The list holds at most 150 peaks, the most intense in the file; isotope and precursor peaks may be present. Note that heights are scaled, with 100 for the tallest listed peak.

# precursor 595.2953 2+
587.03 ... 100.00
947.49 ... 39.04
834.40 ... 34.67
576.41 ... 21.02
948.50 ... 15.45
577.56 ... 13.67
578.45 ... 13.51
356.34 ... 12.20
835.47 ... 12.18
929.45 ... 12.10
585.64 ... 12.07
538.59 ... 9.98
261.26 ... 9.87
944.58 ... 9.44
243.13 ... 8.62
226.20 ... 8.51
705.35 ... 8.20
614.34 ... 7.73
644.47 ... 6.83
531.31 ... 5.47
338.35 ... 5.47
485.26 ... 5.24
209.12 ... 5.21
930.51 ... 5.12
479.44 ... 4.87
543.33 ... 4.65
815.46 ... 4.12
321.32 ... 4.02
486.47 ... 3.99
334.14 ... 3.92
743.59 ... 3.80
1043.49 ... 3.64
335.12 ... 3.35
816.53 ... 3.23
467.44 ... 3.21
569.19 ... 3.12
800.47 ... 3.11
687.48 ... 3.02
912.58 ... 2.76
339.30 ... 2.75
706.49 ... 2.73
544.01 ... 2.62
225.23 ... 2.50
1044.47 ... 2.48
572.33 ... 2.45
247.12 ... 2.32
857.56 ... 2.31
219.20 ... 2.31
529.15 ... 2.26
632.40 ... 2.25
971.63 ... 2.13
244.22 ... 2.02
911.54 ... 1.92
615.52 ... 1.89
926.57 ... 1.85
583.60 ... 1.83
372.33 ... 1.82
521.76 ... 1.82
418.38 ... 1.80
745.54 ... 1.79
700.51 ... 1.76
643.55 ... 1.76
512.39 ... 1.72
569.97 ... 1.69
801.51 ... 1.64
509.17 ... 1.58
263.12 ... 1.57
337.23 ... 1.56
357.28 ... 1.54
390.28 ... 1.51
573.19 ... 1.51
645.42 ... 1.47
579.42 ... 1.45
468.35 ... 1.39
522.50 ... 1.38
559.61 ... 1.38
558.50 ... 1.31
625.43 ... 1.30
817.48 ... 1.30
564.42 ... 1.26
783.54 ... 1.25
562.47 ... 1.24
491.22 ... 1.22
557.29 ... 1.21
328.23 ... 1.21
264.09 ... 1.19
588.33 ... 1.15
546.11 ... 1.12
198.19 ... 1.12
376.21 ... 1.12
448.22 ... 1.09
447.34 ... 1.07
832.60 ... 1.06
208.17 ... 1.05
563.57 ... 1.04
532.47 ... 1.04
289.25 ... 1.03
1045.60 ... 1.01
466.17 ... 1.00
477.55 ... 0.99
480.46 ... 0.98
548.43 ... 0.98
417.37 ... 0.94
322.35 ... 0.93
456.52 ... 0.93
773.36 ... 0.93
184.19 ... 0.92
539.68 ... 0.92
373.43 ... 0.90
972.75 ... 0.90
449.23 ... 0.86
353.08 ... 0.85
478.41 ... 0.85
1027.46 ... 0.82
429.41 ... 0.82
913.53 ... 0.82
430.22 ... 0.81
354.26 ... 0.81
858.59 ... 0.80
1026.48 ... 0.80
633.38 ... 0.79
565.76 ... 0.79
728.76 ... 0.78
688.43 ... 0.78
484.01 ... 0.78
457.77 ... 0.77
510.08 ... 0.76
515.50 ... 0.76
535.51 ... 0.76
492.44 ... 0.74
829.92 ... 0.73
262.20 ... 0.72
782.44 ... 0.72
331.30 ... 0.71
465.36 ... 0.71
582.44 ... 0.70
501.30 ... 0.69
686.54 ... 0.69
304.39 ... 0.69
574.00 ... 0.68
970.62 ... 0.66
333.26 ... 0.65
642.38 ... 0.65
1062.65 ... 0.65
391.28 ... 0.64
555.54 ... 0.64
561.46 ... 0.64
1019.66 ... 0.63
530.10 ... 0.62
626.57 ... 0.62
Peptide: NKIEEWENK (prob. 0.99)
Modified residues: none | Calculated monoisotopic mass: 1188.5775 Da | Cleavages seen: 8 of 8 | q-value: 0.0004 | Source protein: 3-isopropylmalate dehydratase small subunit (leuD, A0A0P0FCJ6)
Identified fragments: 261.26 -> y2+ +NK, 576.41 -> y4+ +WE, 705.35 -> y5+ +E, 834.40 -> y6+ +E, 947.49 -> y7+ +I, 538.59 -> y8++ +K, 243.13 -> b2+ +NK, 356.34 -> b3+ +I, 485.26 -> b4+ +E, 614.34 -> b5+ +E, 800.47 -> b6+ +W, 929.45 -> b7+ +E, 1043.49 -> b8+ +N, 225.23 -> b2-H2O+, 226.20 -> b2-NH3+, 338.35 -> b3-H2O+, 467.44 -> b4-H2O+, 912.58 -> b7-NH3+, 357.28 -> b3+ 13C, 468.35 -> b4-H2O+ 13C, 615.52 -> b5+ 13C, 706.49 -> y5+ 13C, 801.51 -> b6+ 13C, 835.47 -> y6+ 13C, 913.53 -> b7-NH3+ 13C, 948.50 -> y7+ 13C, 1044.47 -> b8+ 13C

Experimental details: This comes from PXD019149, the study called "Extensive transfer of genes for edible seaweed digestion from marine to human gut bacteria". In terms of species, the sample is from Bacteroides thetaiotaomicron. Cells harvested in mid-exponential phase; soluble proteome by sonication, then SDS-PAGE with 10 gel slices and trypsin digestion; nano-UPLC C18 reversed-phase on LTQ-Orbitrap. Digestion of the proteins employed trypsin. The spectra come from LTQ Orbitrap Classic, and fragmentation was by CID. Expect fragment mass errors of up to 0.5 m/z.